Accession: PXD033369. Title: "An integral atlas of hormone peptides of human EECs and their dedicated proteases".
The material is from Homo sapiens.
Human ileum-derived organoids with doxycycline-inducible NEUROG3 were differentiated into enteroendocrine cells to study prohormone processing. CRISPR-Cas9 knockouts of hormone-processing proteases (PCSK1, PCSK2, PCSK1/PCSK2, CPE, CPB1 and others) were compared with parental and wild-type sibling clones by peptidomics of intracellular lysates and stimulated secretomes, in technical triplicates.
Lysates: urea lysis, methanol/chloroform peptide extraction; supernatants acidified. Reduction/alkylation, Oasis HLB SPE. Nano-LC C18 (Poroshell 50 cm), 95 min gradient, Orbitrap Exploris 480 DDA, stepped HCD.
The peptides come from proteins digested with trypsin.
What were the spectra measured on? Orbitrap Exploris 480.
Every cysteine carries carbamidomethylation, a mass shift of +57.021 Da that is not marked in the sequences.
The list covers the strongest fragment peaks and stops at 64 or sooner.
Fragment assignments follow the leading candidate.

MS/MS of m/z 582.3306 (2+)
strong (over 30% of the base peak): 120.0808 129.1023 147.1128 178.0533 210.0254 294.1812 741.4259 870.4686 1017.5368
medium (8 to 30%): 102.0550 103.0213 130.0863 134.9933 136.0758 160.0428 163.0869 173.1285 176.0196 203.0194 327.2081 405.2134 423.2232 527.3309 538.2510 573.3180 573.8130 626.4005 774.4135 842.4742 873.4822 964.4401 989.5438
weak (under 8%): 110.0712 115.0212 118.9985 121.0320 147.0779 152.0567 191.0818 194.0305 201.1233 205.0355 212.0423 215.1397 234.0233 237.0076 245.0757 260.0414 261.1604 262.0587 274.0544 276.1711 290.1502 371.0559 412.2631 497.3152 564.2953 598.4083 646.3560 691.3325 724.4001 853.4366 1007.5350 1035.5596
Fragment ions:
- y1 +K, 147.1128
- y2 +F, 294.1812
- y3 +E, 423.2232
- y4 +D, 538.2510
- y9, 1007.5350
- b5, 527.3309
- b6 +V, 626.4005
- b7 +D, 741.4259
- b8 +E, 870.4686
- b9 +F, 1017.5368
- y1-H2O, 129.1023
- y1-NH3, 130.0863
- y2-H2O, 276.1711
- y3-H2O, 405.2134
- b7-NH3, 724.4001
- b8-NH3, 853.4366
- a6, 598.4083
- a8, 842.4742
- a9, 989.5438
- parent-H2O 2+, 573.3180
- parent-NH3 2+, 573.8130
- int SL-CO, 173.1285
- int SL, 201.1233
- int DE, 245.0757
- Imm-E, 102.0550
- Imm-F, 120.0808
Possible peptides: {"RLGSLVDEFK": "99%"}
PTMs: none | Chemical formula: C52H86N14O16 | Theoretical neutral mass: 1162.6346 Da | Mass error: +10.3 ppm | Matched intensity: 60% | Protein: X-ray repair cross-complementing protein 6 (XRCC6, P12956) | Protein positions: 517-526 | Observed mass: 1162.647 Da